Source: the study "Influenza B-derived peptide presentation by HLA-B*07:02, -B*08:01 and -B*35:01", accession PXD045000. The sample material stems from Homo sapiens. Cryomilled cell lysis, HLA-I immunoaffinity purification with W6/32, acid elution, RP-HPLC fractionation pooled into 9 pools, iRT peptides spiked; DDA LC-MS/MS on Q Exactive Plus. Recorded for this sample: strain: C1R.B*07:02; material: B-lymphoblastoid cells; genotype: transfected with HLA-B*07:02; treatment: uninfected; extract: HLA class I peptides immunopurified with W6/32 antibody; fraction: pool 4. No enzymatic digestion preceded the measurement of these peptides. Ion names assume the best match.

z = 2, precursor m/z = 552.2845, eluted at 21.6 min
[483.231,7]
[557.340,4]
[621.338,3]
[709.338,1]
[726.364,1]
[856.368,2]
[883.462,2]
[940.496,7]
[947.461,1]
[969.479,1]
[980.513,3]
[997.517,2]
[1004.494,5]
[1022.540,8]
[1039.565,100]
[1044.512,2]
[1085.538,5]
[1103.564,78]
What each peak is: 621.338 is y5, 947.461 is y8 +PND, 483.231 is b4, 726.364 is b6 +SR, 557.340 is y5-64, 883.462 is y8-64, 709.338 is b6-17, 856.368 is b7-17, 1103.564 is p
Candidates:
- RPNDSRM[Oxidation]LV, strong, 90%
Modified residues: oxidation on M7 | Molecular formula: C44H78N16O15S | Precursor mass error: -0.8 ppm | Bond coverage: 3 of 8